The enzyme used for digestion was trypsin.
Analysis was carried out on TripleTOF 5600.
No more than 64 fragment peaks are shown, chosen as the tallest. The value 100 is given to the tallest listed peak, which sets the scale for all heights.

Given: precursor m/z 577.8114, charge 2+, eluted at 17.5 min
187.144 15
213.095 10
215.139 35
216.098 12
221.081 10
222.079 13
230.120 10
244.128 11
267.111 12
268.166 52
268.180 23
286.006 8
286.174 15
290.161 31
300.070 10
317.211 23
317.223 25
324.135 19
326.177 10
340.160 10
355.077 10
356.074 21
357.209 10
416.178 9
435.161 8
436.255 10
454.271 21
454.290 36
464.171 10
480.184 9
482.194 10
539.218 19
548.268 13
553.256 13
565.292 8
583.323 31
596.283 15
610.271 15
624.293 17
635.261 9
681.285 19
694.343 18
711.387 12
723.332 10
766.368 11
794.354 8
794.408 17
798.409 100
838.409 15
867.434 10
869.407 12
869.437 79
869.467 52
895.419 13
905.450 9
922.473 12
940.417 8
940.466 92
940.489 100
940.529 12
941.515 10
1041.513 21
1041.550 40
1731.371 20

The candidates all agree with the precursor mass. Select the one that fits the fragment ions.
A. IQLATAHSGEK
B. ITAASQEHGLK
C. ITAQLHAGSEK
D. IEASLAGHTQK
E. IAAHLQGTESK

Answer B: ITAASQEHGLK. b and y ions that find a matching peak: 1 for A, 13 for B, 5 for C, 1 for D and 1 for E.

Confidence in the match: secure, 99%
Fragment ions: 798.409 is y7 | 940.489 is y9 | 869.437 is y8 | 268.166 is b3-H2O | 1041.550 is y10 | 215.139 is b2 | 583.323 is y5 | 317.223 is y3 | 454.271 is y4 | 694.343 is y6-NH3 | 286.174 is b3 | 838.409 is b8 | 187.144 is a2 | 895.419 is b9 | 216.098 is int. SQ | 267.111 is int. EH | 711.387 is y6 | 922.473 is y9-H2O | 244.128 is int. TAA | 357.209 is b4 | 867.434 is a9 | 416.178 is int. ASQE